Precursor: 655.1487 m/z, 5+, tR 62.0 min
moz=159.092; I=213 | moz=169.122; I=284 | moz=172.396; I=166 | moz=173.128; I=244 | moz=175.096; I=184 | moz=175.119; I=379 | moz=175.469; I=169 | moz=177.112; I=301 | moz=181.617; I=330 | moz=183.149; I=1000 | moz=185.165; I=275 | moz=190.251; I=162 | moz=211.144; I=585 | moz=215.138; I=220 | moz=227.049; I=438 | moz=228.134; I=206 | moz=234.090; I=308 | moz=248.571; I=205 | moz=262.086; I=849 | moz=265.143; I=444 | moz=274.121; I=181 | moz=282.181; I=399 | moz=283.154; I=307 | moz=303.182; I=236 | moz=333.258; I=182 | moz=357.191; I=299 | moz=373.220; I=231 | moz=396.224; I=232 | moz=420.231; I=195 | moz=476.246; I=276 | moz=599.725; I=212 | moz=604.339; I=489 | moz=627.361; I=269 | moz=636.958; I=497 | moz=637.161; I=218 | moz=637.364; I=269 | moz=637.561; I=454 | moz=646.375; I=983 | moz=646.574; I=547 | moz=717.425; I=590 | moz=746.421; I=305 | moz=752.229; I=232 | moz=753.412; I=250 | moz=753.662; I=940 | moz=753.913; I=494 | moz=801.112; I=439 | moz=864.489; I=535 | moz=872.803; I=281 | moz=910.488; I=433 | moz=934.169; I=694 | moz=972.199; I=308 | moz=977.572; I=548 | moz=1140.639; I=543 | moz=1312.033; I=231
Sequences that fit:
  TC(cam)PLANSQYATVREEKGIIYLFIKTAER | strong, 90%
Modifications: carbamidomethylation on C2; Formula: C146H235N39O44S; Calculated monoisotopic mass: 3270.7071 Da; Matched intensity: 35%; Source protein: Protein MAK16 homolog (Rbm13, Q9W3B2); Location: 42-69; Protein's organism: Drosophila melanogaster; Precursor neutral mass: 3270.707 Da; Order not shown by the fragments: T1-C2, P3-L4, N6-Y9, A10-I18, T25-E27
Ions assigned: 175.12: y1, 234.09: a2, 262.09: b2, 282.18: int PLA, 357.19: y3-H2O, 396.22: int PLAN, 476.25: y4, 604.34: y5, 627.36: y10^2, 717.43: y6, 746.42: y19^3, 864.49: y7, 910.49: y23^3, 934.17: y24^3, 977.57: y8, 1140.64: y9

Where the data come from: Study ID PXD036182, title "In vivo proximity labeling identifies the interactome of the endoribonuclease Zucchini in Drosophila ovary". Origin (species): Drosophila melanogaster. Conditions of this sample: material: ovary; extract: streptavidin-enriched biotinylated peptides. Protease for the digest: trypsin. Setup: Orbitrap Eclipse, HCD.